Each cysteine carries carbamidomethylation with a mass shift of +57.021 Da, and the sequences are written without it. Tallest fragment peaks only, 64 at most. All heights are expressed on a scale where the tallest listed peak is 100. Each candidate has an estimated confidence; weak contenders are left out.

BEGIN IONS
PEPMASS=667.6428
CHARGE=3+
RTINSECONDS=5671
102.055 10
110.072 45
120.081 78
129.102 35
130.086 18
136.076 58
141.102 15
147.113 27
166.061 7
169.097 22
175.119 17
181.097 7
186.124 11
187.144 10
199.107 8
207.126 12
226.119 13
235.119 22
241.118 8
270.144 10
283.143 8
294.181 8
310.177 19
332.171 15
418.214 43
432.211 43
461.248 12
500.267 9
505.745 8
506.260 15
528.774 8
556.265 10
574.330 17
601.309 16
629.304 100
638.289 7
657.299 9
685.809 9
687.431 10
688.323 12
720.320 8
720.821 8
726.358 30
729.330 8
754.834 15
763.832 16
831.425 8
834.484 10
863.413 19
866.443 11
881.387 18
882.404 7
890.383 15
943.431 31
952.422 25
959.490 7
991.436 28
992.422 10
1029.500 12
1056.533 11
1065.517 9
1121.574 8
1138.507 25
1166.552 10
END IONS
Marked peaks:
b5	629.304
imm(F)	120.081
imm(Y)	136.076
imm(H)	110.072
b7++	432.211
y1-H2O	129.102
b6	726.358
y9	991.436
y1	147.113
y10	1138.507
internal PH	235.119
internal PA	169.097
b7	863.413
y2	310.177
y1-NH3	130.086
b14-H2O++	763.832
a5	601.309
y8	890.383
internal PA-CO	141.102
b2	332.171
y6	688.323
imm(E)	102.055
b9++	556.265
b4	500.267
b11++	657.299
b12++	685.809
b13-NH3++	720.821
b8++	505.745
b13++	729.330
b13-H2O++	720.320
y11++	638.289
Potential peptides:
  [Formyl]-FRPAEPHFTSDGSSFYK (confidence 0.80)
Neutral mass: 1999.907 Da

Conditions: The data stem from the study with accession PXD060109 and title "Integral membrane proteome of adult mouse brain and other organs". Organism: Mus musculus. The sample: genotype: wild type; material: kidney; extract: integral membrane fraction (carbonate-extracted); time: adult. Proteins were digested with trypsin.